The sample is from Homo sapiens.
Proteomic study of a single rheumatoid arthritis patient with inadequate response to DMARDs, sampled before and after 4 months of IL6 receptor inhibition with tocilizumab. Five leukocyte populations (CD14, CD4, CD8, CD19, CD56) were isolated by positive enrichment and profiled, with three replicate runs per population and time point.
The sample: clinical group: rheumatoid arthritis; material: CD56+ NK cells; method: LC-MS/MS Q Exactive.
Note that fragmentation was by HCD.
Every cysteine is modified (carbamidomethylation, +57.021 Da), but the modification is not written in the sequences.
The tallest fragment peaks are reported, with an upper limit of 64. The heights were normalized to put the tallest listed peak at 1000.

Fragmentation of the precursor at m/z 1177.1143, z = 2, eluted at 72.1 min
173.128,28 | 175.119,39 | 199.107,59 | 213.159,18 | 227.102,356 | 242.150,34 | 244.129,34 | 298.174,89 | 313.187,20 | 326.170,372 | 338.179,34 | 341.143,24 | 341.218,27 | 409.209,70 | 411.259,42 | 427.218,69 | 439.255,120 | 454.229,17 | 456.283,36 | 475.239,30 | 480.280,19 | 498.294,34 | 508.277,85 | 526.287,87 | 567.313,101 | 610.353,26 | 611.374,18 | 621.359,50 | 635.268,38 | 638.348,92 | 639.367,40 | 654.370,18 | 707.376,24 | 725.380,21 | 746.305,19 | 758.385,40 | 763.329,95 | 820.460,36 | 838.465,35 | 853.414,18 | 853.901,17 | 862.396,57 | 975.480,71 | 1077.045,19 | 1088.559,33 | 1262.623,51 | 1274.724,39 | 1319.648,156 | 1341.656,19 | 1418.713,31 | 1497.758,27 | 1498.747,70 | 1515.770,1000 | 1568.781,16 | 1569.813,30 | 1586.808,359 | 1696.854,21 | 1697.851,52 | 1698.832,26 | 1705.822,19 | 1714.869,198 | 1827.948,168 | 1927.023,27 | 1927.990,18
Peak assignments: 175.119 -> y1 | 338.179 -> y2 | 475.239 -> y3 | 635.268 -> y4 | 763.329 -> y5 | 862.396 -> y6 | 975.480 -> y7 | 1088.559 -> y8 | 1262.623 -> y10 | 1319.648 -> y11 | 1418.713 -> y12 | 1515.770 -> y13 | 758.385 -> y13^2 | 1586.808 -> y14 | 1714.869 -> y15 | 1827.948 -> y16 | 1927.023 -> y17 | 1077.045 -> y19^2 | 298.174 -> b3 | 427.218 -> b4 | 526.287 -> b5 | 639.367 -> b6 | 838.465 -> b8 | 746.305 -> y5-NH3 | 1497.758 -> y13-H2O | 1498.747 -> y13-NH3 | 1568.781 -> y14-H2O | 1696.854 -> y15-H2O | 1697.851 -> y15-NH3 | 409.209 -> b4-H2O | 508.277 -> b5-H2O | 621.359 -> b6-H2O | 820.460 -> b8-H2O | 173.128 -> a2 | 498.294 -> a5 | 611.374 -> a6 | 199.107 -> internal-PE-CO | 213.159 -> internal-VL | 227.102 -> internal-PE | 242.150 -> internal-LQ | 244.129 -> internal-VGS | 313.187 -> internal-LQA | 326.170 -> internal-PEV | 341.218 -> internal-VLQ | 439.255 -> internal-LPEV | 567.313 -> internal-PEVLQ | 638.348 -> internal-PEVLQA
Best candidate: SLPEVLQAPVGSSILVQCHYR
Reliability: 99%
PTMs: only the fixed ones | Formula: C104H169N29O31S | Theoretical neutral mass: 2352.2260 Da | Cleavages seen: 18 of 20 | From protein: Trem-like transcript 1 protein (TREML1, Q86YW5)